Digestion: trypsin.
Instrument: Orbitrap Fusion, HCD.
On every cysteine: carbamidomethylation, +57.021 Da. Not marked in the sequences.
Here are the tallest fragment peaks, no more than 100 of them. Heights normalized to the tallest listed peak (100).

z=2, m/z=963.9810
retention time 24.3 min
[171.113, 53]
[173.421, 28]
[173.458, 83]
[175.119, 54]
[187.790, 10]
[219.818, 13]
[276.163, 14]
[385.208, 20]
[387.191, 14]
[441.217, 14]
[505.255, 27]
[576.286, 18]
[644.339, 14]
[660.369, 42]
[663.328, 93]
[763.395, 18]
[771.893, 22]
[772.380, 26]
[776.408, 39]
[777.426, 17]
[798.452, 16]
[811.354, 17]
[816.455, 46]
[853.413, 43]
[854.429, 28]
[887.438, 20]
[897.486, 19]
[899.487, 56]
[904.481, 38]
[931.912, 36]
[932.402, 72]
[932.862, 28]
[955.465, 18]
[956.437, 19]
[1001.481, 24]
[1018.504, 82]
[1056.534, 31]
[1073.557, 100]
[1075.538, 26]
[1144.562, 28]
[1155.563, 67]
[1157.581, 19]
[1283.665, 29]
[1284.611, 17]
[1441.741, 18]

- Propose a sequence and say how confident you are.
  VAVDTGTQHNQISAGCLR
Match probability: 0.99

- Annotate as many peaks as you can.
  171.113  b2
175.119  y1
385.208  b4
505.255  y4
576.286  y5
663.328  y6
772.380  b8
776.408  y7
887.438  y8-NH3
904.481  y8
955.465  precursor-NH3++
1001.481  y9-NH3
1018.504  y9
1155.563  y10

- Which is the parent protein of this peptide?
  Nuclear receptor-interacting protein 2 (Nrip2, Q9JHR9), residues 121 to 138; number of other genes with the same peptide: 1.

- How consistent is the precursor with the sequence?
  Theoretical m/z 963.9762; mass error +5.0 ppm.